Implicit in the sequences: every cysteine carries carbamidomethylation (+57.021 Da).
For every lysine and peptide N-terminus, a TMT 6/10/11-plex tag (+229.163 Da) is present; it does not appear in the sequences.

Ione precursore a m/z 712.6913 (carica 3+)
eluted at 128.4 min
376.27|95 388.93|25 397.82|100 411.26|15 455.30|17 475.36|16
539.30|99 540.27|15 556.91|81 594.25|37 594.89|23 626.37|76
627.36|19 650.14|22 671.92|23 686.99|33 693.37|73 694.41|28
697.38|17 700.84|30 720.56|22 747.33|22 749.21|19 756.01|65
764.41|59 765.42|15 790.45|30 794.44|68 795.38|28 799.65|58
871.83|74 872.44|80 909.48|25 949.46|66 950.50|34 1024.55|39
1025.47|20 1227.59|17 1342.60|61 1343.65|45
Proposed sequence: NSYVAGQYDDPASYK
Match confidence: confident
Modifications: only the fixed ones; Elemental formula: C90[13C]8H144N20[15N]2O31; Calculated monoisotopic mass: 2135.0577 Da; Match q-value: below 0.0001; Protein match: Glucose-6-phosphate 1-dehydrogenase (G6pdx, P05370); Location: 105-119; Species: Rattus norvegicus; Observed mass: 2135.052 Da; Order taken from the database: N1-V4
Fragment annotation:
397.82 y5++
539.30 y2
376.27 y1
556.91 b8++
626.37 y3
871.83 b14-H2O++
693.37 b4
794.44 y5
949.46 b7
756.01 b12++
1342.60 b10
764.41 b5
799.65 b13++
1343.65 b10 iso1
1024.55 y7
594.25 b3 or y8++
950.50 b7 iso1
686.99 y10++
790.45 b13-H2O++
694.41 b4 iso1
795.38 y5 iso1
909.48 y6
671.92 b10++
720.56 b11++
1025.47 y7 iso1
627.36 y3 iso1
455.30 y6++
1227.59 b9
697.38 y4
475.36 b7++
765.42 b5 iso1
540.27 y2 iso1
411.26 b6++

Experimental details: Sample: Rattus norvegicus. Rats were fed a choline-deficient L-amino acid-defined (CDAA) diet with cholesterol to induce NASH or a choline-supplemented (CSAA) control diet, and liver and plasma were profiled by TMT proteomics at 12 weeks to find fibrosis-predictive plasma biomarkers. Healthy and diseased animals were distributed equally across TMT plexes, and the results were integrated with liver RNA-Seq and histology. Conditions of this sample: strain: Han Wistar (RjHan:WI); time: 12 weeks on diet; diet: CDAA and CSAA animals mixed in one TMT plex. The protease used was trypsin. The mass spectrometer used was Orbitrap Fusion Lumos, with CID as the fragmentation method. Fragment m/z values are accurate only to about 0.5.